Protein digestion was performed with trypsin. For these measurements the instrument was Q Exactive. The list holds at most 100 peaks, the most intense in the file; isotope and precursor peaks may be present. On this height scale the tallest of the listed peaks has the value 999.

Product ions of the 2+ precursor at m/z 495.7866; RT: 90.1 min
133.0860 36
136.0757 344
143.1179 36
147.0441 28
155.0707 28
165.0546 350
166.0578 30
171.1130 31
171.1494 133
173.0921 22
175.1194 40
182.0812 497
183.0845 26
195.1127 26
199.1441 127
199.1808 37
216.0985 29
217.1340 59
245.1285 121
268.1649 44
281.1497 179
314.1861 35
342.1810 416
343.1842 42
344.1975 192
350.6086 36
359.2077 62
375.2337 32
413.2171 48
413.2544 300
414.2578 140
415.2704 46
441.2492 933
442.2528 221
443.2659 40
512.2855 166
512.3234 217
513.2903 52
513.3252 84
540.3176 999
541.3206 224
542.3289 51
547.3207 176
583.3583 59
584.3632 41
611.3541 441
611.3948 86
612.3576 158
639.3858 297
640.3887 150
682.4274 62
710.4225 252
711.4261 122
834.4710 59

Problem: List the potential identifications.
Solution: {"VAPPFVVVY": "confident"}

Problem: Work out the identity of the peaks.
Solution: int. PPFVV (540.3176), int. PPFV (441.2492), y_1 (182.0812), b_6 (611.3541), int. PPF (342.1810), imm Y (136.0757), int. PPFVVV (639.3858), b_7 (710.4225), int. PPFVV iso1 (541.3206), int. PPFV iso1 (442.2528), int. PFV (344.1975), y_2 (281.1497), b_5 (512.2855), b_6 iso1 (612.3576), int. PPFVVV iso1 (640.3887), b_7 iso1 (711.4261), a_7 (682.4274), a_6 (583.3583), b_5 iso1 (513.2903), int. PFVVV (542.3289), int. APPF (413.2171), b_3 (268.1649), int. PPF iso1 (343.1842), a_6 iso1 (584.3632), int. PFVV (443.2659), a_2 (143.1179), b_2 (171.1130), y_1 iso1 (183.0845)

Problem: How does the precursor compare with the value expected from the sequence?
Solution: Theory gives m/z 495.7866; the error is then 0.0 ppm.

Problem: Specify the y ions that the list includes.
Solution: y1 and y2.

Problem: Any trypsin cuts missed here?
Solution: There are none.